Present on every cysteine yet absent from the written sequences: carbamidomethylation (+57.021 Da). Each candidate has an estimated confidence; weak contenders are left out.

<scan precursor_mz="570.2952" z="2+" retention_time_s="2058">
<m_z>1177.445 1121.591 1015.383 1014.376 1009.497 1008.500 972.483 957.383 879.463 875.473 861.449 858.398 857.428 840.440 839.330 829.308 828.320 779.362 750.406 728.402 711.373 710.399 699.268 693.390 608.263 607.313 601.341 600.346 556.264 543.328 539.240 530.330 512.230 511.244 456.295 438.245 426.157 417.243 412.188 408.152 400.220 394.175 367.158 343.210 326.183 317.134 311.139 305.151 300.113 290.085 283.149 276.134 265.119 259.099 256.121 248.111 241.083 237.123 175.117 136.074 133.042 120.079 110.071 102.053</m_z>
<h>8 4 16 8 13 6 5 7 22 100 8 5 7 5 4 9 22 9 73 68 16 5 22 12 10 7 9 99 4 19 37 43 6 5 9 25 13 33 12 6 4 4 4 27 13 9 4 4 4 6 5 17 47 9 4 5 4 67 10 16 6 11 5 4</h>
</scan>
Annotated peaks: imm(F) 120.079 | imm(Y) 136.074 | y1 175.117 | a2 237.123 | b2 265.119 | int. FQ 276.134 | int. YF 311.139 | y3-NH3 326.183 | y3 343.210 | b3-H2O 394.175 | b3 412.188 | y8(2+) 438.245 | y4 456.295 | y5 543.328 | y6 600.346 | y7-H2O 710.399 | y7-NH3 711.373 | y7 728.402 | b7-H2O 779.362 | y8 875.473
Best hit: TYFQGSLPAR (0.99)
PTMs: none
Molecular formula: C52H78N14O15
Explained intensity: 54%
Bond coverage: 7 of 9
From protein: 2-iminobutanoate/2-iminopropanoate deaminase (Rida, P52760)
Residues: 98-107
Organism: Mus musculus
Neutral mass: 1138.576 Da
Order not shown by the fragments: T1-Y2, P8-A9
Further peaks fit a co-eluting peptide: HQCLCEEGYILER, 3+, precursor 569.60. Ions: b3 426.157 | y4 530.330 | b4 539.240 | y5 693.390 | b5 699.268 | b6 828.320 | y7 879.463 | y8 1008.500 | b8 1014.376 | b9 1177.445

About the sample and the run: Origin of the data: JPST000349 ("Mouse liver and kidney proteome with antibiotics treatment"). Derived from Mus musculus. Sample details: material: kidney. Proteins were digested with trypsin. Recorded on TripleTOF 5600.